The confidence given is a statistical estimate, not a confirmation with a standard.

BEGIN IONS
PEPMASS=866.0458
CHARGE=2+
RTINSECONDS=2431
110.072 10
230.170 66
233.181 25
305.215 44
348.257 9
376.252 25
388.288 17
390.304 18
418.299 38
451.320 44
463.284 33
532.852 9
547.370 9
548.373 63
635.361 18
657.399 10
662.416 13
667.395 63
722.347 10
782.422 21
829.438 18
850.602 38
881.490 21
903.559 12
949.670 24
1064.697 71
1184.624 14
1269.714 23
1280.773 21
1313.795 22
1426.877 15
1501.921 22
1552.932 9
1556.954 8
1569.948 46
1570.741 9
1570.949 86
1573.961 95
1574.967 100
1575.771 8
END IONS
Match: [+304.2071]-IK[+304.2071]VDSEK[+304.2071]
Certainty: 0.99
Mods: a TMTpro tag on the N-terminus, a TMTpro tag on K2 and a TMTpro tag on K7
Molecular formula: C59[13C]21H138N12[15N]6O22
Theoretical neutral mass: 1730.0760 Da
Cleavages seen: 5 of 6
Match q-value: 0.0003
From protein: Transcriptional regulator ATRX (ATRX, P46100)
Position in protein: 298-304
Protein's organism: Homo sapiens
Neutral mass: 1730.077 Da
Order taken from the database: S5-E6
Peaks accounted for: 451.320 y1; 667.395 y3; 782.422 y4; 881.490 y5; 1313.795 y6; 657.399 y6++; 418.299 b1; 850.602 b2; 949.670 b3; 1064.697 b4; 532.852 b4++; 1280.773 b6; 390.304 a1; 305.215 whole tag
Further peaks fit a co-eluting peptide: [+304.2071]-ASPPGDLQNPK[+304.2071], charge 2, m/z 866.50; its peaks: 463.284 b2; 548.373 y2; 662.416 y3; 829.438 b6; 903.559 y5; 1184.624 b9; 1269.714 y9

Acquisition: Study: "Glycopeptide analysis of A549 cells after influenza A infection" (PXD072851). Recorded for this sample: organism: Homo sapiens; influenza A virus; strain: A549; material: cells; fraction: F14. Protein digestion was performed with trypsin. The method of fragmentation was HCD.